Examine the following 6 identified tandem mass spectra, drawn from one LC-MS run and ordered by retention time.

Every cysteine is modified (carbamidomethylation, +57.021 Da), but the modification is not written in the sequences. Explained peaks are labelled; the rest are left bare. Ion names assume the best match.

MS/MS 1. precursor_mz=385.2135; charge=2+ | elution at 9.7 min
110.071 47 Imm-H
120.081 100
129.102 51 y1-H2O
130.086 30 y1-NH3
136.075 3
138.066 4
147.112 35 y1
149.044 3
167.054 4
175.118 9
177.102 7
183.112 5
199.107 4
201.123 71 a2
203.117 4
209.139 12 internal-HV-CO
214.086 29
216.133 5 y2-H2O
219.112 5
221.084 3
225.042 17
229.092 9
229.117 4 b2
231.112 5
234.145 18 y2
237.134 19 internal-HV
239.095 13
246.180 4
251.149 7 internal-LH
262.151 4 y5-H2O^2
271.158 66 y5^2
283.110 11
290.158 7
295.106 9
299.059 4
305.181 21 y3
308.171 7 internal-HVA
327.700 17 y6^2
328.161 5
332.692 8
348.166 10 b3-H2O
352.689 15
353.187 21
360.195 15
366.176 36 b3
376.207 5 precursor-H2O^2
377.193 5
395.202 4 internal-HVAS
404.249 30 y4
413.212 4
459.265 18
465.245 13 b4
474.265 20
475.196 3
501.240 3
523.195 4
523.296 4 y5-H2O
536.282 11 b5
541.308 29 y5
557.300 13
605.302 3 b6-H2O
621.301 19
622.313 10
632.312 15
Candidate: DLHVASK 0.99

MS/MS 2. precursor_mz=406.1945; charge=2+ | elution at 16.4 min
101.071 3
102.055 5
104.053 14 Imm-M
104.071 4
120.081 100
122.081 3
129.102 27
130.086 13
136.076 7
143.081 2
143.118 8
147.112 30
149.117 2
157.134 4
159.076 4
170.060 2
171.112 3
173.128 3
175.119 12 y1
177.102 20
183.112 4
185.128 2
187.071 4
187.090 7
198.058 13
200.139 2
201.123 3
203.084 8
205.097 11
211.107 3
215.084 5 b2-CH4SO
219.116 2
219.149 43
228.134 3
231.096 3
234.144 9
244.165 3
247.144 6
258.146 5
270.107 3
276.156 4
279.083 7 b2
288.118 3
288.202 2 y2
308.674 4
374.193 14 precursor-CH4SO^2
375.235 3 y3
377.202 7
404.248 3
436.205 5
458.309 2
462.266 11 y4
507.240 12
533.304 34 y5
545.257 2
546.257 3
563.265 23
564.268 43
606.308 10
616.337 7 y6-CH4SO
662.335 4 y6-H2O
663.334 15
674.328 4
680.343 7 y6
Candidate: MM(ox)ASSIR 0.90; or M(ox)MASSIR 0.10
Same sequence; the site is what is uncertain.
Organism: Marchantia polymorpha

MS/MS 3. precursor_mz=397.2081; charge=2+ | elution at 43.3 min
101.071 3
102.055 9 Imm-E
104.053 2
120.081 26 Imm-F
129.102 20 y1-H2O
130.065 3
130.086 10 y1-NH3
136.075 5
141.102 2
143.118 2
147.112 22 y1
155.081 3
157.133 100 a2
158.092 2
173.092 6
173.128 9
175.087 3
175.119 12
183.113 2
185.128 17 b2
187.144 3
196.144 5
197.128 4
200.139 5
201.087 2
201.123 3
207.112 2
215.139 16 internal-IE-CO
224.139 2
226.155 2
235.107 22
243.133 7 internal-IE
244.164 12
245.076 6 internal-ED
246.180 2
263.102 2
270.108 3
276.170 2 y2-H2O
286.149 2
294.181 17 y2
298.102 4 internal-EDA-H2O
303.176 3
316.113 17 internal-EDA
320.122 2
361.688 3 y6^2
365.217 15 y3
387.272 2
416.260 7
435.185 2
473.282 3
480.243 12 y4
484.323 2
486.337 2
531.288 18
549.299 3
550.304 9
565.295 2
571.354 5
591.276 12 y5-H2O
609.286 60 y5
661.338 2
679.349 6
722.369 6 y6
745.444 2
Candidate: AIEDAFK 0.99
Organism: Marchantia polymorpha

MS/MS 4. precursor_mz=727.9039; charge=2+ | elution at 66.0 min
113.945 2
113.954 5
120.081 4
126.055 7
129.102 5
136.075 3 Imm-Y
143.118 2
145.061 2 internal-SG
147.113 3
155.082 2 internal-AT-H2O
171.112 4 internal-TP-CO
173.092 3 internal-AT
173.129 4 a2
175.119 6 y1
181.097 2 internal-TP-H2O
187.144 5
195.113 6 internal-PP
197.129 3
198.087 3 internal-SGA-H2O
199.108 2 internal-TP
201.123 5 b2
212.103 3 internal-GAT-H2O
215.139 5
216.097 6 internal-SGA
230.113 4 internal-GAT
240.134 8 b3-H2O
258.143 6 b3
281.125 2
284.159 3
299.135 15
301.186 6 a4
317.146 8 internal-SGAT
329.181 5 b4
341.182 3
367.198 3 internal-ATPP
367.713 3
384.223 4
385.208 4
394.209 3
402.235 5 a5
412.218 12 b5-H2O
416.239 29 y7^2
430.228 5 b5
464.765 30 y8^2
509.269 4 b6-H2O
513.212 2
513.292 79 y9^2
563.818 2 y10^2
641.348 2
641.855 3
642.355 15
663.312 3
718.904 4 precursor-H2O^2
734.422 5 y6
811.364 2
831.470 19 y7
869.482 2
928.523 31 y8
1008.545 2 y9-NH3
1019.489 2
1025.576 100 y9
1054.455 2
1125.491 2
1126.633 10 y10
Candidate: LSGATPPPPYVISR 0.99
Organism: Marchantia polymorpha

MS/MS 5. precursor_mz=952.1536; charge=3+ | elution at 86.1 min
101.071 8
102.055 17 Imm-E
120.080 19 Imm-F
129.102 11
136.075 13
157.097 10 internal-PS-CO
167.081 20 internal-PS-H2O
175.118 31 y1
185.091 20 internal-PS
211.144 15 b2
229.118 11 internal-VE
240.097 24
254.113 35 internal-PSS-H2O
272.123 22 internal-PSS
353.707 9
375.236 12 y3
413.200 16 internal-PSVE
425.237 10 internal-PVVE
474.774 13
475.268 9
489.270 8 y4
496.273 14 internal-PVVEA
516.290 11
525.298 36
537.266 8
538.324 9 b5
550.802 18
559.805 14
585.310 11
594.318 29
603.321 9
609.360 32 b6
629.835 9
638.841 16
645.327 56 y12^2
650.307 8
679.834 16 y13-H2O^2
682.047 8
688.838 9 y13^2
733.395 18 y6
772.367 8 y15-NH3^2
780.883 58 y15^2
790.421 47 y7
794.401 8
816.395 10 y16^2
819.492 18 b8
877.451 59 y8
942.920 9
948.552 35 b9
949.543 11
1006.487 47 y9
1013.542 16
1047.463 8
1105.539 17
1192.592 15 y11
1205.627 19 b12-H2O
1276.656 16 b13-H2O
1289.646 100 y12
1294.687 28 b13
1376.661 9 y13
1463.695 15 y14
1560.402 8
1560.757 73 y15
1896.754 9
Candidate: IPVVEAPLETSSAPSSPSVESGPFNSIR 0.99

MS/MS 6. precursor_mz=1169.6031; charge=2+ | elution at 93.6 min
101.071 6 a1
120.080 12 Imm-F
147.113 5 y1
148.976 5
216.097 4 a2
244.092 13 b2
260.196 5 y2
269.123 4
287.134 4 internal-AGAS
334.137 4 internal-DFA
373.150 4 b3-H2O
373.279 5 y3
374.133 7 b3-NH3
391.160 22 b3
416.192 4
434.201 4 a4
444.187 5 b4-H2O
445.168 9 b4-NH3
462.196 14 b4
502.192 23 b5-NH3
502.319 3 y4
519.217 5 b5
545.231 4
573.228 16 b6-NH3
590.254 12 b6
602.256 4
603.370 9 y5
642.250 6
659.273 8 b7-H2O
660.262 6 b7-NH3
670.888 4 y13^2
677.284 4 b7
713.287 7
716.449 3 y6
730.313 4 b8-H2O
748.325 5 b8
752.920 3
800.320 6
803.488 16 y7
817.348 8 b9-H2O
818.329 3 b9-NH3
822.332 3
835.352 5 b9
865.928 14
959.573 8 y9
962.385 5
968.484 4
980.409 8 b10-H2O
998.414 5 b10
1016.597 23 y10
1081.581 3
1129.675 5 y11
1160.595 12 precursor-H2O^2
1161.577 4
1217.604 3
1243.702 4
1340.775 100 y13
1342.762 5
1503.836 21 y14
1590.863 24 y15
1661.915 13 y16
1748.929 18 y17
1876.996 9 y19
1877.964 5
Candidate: QDFAGASASYPNLGGVSLTELIK 0.99

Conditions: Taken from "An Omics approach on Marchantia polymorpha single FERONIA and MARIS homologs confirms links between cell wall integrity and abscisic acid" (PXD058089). The sample derives from Marchantia polymorpha. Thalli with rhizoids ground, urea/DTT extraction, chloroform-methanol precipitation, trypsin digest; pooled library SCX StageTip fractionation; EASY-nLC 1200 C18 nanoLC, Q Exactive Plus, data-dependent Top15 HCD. Sample conditions: run type: fraction series; material: thallus with rhizoids; pooled conditions: Tak-1, Tak-2, Mpfer-1, Mpmri-1; extract: strong cation exchange fractionation; fraction: SCX fraction 6. For digestion, trypsin was used. MS instrument: Q Exactive Plus | fragmentation: HCD.